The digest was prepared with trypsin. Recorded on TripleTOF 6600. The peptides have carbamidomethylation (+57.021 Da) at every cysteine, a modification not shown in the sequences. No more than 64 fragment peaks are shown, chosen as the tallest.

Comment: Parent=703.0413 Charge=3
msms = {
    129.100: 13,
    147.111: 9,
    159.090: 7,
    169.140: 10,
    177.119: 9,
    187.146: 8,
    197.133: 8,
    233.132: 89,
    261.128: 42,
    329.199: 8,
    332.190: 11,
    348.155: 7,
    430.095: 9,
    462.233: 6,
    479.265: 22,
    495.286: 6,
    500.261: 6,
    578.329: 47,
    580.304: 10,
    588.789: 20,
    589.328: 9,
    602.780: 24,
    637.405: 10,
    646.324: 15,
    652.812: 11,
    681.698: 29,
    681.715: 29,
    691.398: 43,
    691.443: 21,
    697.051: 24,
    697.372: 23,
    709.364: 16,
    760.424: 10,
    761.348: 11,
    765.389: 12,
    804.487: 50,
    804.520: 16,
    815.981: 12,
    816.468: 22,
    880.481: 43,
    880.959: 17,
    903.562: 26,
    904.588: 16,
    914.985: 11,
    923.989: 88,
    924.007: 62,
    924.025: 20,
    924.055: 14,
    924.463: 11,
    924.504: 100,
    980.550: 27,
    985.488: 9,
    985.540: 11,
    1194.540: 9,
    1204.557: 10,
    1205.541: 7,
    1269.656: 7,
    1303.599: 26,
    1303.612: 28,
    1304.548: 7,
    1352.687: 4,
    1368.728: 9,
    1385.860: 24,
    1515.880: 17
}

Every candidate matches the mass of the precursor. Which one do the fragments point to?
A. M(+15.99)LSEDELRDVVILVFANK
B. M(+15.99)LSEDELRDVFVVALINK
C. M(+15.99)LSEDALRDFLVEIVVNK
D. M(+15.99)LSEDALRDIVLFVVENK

M(+15.99)LSEDELRDVVILVFANK, choice A.

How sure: near certain, 99%
Identified fragments: a2 233.132, b16++ 923.989, y16++ 924.007, y7 804.487, y5 578.329, y15++ 880.481, b2 261.128, b11 1303.612, y17++ 980.550, y8 903.562, b10++ 602.780, prec-H2O+++ 697.051, prec-NH3+++ 697.372, y4 479.265, y13 1515.880, y1-H2O 129.100, b13++ 765.389, y3 332.190, b16-H2O++ 914.985, b10 1204.557, y1 147.111, b3 348.155, y4-NH3 462.233